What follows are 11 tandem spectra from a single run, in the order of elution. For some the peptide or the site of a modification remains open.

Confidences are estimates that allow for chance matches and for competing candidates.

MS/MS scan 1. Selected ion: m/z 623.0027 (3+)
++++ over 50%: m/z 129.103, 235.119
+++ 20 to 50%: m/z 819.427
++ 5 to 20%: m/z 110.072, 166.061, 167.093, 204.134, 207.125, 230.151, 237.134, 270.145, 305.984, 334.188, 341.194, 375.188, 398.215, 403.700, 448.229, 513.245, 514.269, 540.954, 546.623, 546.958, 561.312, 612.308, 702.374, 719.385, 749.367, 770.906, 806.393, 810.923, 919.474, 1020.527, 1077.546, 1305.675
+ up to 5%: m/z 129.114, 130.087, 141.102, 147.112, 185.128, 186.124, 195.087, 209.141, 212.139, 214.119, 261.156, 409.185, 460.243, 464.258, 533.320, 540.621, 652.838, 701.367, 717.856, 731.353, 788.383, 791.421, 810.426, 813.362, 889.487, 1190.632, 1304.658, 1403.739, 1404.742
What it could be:
  TKPHVNIGTIGHVDH(cam)GK (confidence 70%)
Precursor neutral mass: 1865.986 Da
What each peak is:
ion	m/z
imm(H)	110.072
y1-H2O	129.103
y1-NH3	130.087
y1	147.112
internal-GH-CO	167.093
y2-H2O	186.124
internal-GH	195.087
y2	204.134
internal-PH-CO	207.125
internal-HV-CO	209.141
b2-H2O	212.139
internal-VN	214.119
b2	230.151
internal-PH	235.119
internal-HV	237.134
internal-PHV	334.188
y6 2+	375.188
y3	398.215
y7 2+	403.700
internal-VDH(cam)	409.185
internal-PHVN	448.229
y8 2+	460.243
b4	464.258
y4	513.245
y14 3+	514.269
y15 3+	546.623
y15 3+ M+1	546.958
internal-PHVNI	561.312
y5	612.308
y12 2+	652.838
y13 2+	702.374
y6-H2O	731.353
y6	749.367
y14 2+	770.906
y7-H2O	788.383
y7	806.393
y15-H2O 2+	810.426
y15-NH3 2+	810.923
y15 2+	819.427
y8	919.474
y9	1020.527
y10	1077.546
y11	1190.632
y12	1304.658
y13	1403.739
y13 M+1	1404.742

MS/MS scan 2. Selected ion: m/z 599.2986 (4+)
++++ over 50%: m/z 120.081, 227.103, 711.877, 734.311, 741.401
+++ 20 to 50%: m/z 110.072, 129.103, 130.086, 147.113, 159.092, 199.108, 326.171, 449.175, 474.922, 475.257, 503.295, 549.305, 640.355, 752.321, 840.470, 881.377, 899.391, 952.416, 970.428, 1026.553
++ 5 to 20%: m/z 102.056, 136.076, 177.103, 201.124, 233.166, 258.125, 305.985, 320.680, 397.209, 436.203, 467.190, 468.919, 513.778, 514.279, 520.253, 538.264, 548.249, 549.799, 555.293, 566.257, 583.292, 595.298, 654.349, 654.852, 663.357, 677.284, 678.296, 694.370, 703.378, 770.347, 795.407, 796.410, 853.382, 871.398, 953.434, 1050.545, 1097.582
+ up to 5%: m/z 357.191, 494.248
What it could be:
  EAEHVEGFAPEVAWVTHGGNKK via the M+2 peak (confidence 99%)
PTMs: none | Explained intensity: 84% | Protein's organism: Clostridioides difficile | Precursor neutral mass: 2393.165 Da (M+2 peak) | Residues whose order the peaks leave open: E1-H4, E6-G7, E11-V12, G18-K21
What each peak is:
ion	m/z
a1	102.056
imm(H)	110.072
imm(F)	120.081
y1-H2O	129.103
y1-NH3	130.086
y1	147.113
imm(W)	159.092
internal-PE-CO	199.108
internal-VT	201.124
internal-PE	227.103
internal-AW	258.125
y6 2+	320.680
internal-PEV	326.171
internal-VAW	357.191
internal-APEV	397.209
b4-H2O	449.175
b4	467.190
y13 3+	474.922
y13 3+ M+1	475.257
y5	503.295
y9 2+	513.778
y9 2+ M+1	514.279
a5	538.264
b5-H2O	548.249
b5	566.257
internal-PEVAW	583.292
y6	640.355
y12-H2O 2+	654.349
y12-H2O 2+ M+1	654.852
y12 2+	663.357
b6-H2O	677.284
y13 2+	711.877
b7-H2O	734.311
y7	741.401
b7	752.321
y8	840.470
a8	871.398
b8-H2O	881.377
b8	899.391
b9-H2O	952.416
b9	970.428
y9	1026.553
y10	1097.582

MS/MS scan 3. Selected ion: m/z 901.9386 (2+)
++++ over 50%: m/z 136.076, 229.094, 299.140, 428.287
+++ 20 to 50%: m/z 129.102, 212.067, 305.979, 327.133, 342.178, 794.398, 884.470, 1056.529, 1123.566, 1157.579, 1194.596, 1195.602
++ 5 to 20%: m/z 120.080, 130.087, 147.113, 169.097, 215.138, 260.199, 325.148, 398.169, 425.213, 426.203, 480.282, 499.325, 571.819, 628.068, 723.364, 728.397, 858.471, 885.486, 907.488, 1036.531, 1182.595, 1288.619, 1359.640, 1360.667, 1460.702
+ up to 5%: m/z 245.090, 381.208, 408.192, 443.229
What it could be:
  NNITAMTGDGVNDAPALK via the M+1 peak (confidence 99%)
PTMs: none | Explained intensity: 52% | Protein's organism: Clostridioides difficile | Precursor neutral mass: 1801.863 Da (M+1 peak) | Residues whose order the peaks leave open: G8-D9, G10-V11, N12-D13, P15-A16
What each peak is:
ion	m/z
y1-H2O	129.102
y1-NH3	130.087
y1	147.113
internal-AP	169.097
b2-NH3	212.067
internal-IT	215.138
b2	229.094
y2	260.199
b3-NH3	325.148
b3	342.178
internal-NDAP	398.169
b4-H2O	425.213
b4-NH3	426.203
y4	428.287
b4	443.229
y5	499.325
y7	728.397
y9	884.470
y11	1056.529
y12	1157.579
y13	1288.619
y14	1359.640
y15	1460.702

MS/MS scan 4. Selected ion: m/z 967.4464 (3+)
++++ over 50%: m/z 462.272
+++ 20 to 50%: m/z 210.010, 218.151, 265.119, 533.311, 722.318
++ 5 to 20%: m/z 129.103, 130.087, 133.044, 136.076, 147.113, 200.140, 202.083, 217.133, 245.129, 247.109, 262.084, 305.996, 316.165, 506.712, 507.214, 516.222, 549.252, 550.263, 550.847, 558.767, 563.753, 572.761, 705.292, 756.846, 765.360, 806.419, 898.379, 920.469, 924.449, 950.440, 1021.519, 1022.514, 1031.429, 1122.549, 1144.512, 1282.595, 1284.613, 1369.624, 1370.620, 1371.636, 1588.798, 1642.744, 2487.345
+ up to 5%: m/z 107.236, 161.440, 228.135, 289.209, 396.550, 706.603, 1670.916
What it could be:
  EYDNEKHN(deam)IISNASC(cam)TTNC(cam)LAPFAK via the M+2 peak (confidence 35%)
  EYDNEKHNIISNASC(cam)TTNC(cam)LAPFAK via the M+3 peak (confidence 30%)
  EYDN(deam)EKHNIISNASC(cam)TTNC(cam)LAPFAK via the M+2 peak (confidence 15%)
  EYDNEKHNIISN(deam)ASC(cam)TTNC(cam)LAPFAK via the M+2 peak (confidence 10%)
Protein's organism: Clostridioides difficile | Precursor neutral mass: 2899.317 Da (M+2 peak)
What each peak is (best match):
ion	m/z
y1-H2O	129.103
y1-NH3	130.087
imm(C(cam))	133.044
imm(Y)	136.076
y1	147.113
y2-H2O	200.140
internal-SN	202.083
internal-PF-CO	217.133
y2	218.151
internal-PF	245.129
internal-C(cam)T	262.084
a2	265.119
internal-APF	316.165
y4	462.272
y5	533.311
b9-H2O 2+	563.753
b13-NH3 2+	756.846
b13 2+	765.360
y7	806.419
b7-H2O	898.379
y8	920.469
y9	1021.519
y9 M+1	1022.514
y10	1122.549
y11	1282.595
y12	1369.624
y12 M+1	1370.620

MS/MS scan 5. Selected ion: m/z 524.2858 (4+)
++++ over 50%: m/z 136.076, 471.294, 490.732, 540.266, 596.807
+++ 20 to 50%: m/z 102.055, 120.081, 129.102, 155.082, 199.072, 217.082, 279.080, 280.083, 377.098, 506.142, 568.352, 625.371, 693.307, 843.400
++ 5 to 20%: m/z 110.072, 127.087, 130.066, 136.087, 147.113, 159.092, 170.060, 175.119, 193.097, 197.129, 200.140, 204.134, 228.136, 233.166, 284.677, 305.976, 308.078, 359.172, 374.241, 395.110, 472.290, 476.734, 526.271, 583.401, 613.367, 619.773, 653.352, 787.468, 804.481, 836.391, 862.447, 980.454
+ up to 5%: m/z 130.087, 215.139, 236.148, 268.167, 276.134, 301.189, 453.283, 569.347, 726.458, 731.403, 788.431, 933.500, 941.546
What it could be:
  SRNEQLDHVLLYGPPGLGK via the M+1 peak (confidence 99%)
PTMs: none | Explained intensity: 57% | Protein's organism: Clostridioides difficile | Precursor neutral mass: 2093.114 Da (M+1 peak) | Residues whose order the peaks leave open: S1-D7, G16-L17
What each peak is:
ion	m/z
imm(E)	102.055
imm(H)	110.072
internal-GP-CO	127.087
y1-H2O	129.102
y1-NH3	130.087
imm(Y)	136.076
y1	147.113
internal-GP	155.082
y2	204.134
internal-GLG	228.136
y5 2+	236.148
internal-PGL	268.167
y6 2+	284.677
y4	374.241
y5	471.294
b8 2+	490.732
b9 2+	540.266
y6	568.352
b10 2+	596.807
y7	625.371
b11 2+	653.352
y14-NH3 2+	731.403
y8	788.431
b7	843.400
b8	980.454

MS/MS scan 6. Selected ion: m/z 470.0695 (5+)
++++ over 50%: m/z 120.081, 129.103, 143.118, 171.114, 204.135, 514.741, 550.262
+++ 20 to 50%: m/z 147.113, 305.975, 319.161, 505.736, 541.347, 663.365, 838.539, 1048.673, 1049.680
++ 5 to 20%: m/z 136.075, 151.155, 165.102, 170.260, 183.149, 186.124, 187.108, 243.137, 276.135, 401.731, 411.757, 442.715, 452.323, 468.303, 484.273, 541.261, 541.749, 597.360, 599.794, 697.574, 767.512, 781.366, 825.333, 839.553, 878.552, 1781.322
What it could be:
  AVIEAIKLPLVVAGSGNHEKDGK via the M+1 peak (confidence 99%)
PTMs: none | Explained intensity: 70% | Protein's organism: Clostridioides difficile | Precursor neutral mass: 2345.311 Da (M+1 peak) | Residues whose order the peaks leave open: A1-V2, I3-A5, K7-L8, G14-S15, G16-K20
What each peak is:
ion	m/z
y1-H2O	129.103
a2	143.118
y1	147.113
b2	171.114
y2-H2O	186.124
y2-NH3	187.108
y2	204.135
y3	319.161
y8 2+	442.715
internal-IKLP	452.323
b9 2+	468.303
b5	484.273
y10-H2O 2+	505.736
y10 2+	514.741
y11-NH3 2+	541.749
y11 2+	550.262
b6	597.360
y12 2+	599.794
b8	838.539
b10	1048.673
b10 M+1	1049.680

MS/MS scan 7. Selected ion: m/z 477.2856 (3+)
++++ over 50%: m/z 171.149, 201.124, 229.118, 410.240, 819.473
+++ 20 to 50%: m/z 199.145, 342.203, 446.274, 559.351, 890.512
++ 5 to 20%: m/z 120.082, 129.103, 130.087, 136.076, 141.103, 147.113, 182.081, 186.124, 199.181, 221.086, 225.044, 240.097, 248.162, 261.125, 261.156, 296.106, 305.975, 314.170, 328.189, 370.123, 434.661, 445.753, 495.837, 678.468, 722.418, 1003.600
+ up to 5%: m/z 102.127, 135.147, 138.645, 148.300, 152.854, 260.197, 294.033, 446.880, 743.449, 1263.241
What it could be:
  VVDLLAPYLK(cam)GGK (confidence 75%)
Precursor neutral mass: 1428.835 Da
What each peak is:
ion	m/z
y1-H2O	129.103
y1-NH3	130.087
imm(Y)	136.076
y1	147.113
a2	171.149
y2-H2O	186.124
b2	199.145
internal-DL-CO	201.124
internal-DL	229.118
internal-PY	261.125
y3	261.156
b3	314.170
internal-VDL	328.189
internal-DLL	342.203
y7 2+	410.240
y8 2+	445.753
y4	446.274
y5	559.351
y6	722.418
y7	819.473
y8	890.512
y9	1003.600

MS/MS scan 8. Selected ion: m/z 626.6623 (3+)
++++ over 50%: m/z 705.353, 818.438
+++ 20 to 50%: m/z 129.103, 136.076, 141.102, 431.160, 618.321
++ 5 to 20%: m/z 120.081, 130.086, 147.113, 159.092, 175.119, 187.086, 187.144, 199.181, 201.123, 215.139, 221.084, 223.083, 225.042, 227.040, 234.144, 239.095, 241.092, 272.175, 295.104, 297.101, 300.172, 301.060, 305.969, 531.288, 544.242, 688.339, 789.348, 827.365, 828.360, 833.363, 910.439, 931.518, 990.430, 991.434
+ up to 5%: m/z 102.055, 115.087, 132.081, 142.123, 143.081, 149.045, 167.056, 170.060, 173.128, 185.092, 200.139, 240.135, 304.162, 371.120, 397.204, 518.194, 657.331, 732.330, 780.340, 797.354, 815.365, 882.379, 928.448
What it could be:
  LTTSPSMDILISSNLER via the M+1 peak (confidence 99%)
PTMs: none | Explained intensity: 43% | Protein's organism: Clostridioides difficile | Precursor neutral mass: 1876.965 Da (M+1 peak) | Residues whose order the peaks leave open: L1-T2, T3-D8, N14-L15
What each peak is:
ion	m/z
imm(E)	102.055
y1	175.119
a2	187.144
b2	215.139
y2	304.162
internal-PSMD	431.160
y4	531.288
internal-PSMDI	544.242
y5	618.321
internal-PSMDIL	657.331
y6	705.353
b8-H2O	815.365
y7	818.438
b8	833.363
b9-H2O	928.448
y8	931.518

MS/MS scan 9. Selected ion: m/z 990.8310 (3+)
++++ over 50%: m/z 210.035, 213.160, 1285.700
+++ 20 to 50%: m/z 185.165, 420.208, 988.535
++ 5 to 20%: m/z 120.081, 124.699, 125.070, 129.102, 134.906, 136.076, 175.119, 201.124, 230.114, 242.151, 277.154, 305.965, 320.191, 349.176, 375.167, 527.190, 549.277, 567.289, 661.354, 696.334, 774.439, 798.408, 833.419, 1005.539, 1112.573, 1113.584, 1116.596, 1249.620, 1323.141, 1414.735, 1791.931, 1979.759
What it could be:
  VIIPDSAHGTNPASAAM(ox)ANFDVIQIASDK via the M+1 peak (confidence 85%)
PTMs: oxidation on M17 | Explained intensity: 38% | Protein's organism: Clostridioides difficile | Precursor neutral mass: 2969.471 Da (M+1 peak) | Residues whose order the peaks leave open: V1-I2, I3-F20, D21-V22, Q24-I25, S27-K29
What each peak is:
ion	m/z
imm(F)	120.081
y1-H2O	129.102
a2	185.165
b2	213.160
internal-ASA	230.114
y3	349.176
y4	420.208
y6	661.354
y7	774.439
y9	988.535

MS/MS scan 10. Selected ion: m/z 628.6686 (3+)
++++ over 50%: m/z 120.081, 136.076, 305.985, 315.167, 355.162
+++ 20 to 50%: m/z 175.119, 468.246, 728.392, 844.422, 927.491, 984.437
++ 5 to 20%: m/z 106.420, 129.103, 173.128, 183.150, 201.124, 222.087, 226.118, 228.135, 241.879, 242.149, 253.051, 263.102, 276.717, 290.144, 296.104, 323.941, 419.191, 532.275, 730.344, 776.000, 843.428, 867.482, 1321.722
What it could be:
  FDLPQELIAQVPIEDR via the M+1 peak (confidence 99%)
PTMs: none | Explained intensity: 45% | Protein's organism: Clostridioides difficile | Precursor neutral mass: 1882.984 Da (M+1 peak) | Residues whose order the peaks leave open: F1-D2, L3-E6, A9-Q10
What each peak is:
ion	m/z
imm(F)	120.081
y1	175.119
b2	263.102
y2	290.144
y5 2+	315.167
internal-PQE	355.162
y3	419.191
internal-LPQE	468.246
y4	532.275
y6	728.392
b6	730.344
b7	843.428
y8	927.491

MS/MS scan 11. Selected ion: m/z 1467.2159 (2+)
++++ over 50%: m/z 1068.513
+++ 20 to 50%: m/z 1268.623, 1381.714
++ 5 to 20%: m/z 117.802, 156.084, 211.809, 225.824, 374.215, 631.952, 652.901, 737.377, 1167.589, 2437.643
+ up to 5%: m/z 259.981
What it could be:
  SDAESYLGQTVTEAVITVPAYFTDAQR via the M+1 peak (confidence 60%)
Precursor neutral mass: 2932.417 Da (M+1 peak)
What each peak is:
ion	m/z
y3	374.215
y9	1068.513
y10	1167.589
y11	1268.623
y12	1381.714

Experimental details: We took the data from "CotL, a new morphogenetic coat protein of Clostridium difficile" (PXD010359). Source organism: Clostridioides difficile 630. Conditions of this sample: strain: 630; material: spores; extract: total spore proteins, urea 8 M. The peptides result from digestion with trypsin. Run on Q Exactive HF, fragmented with HCD.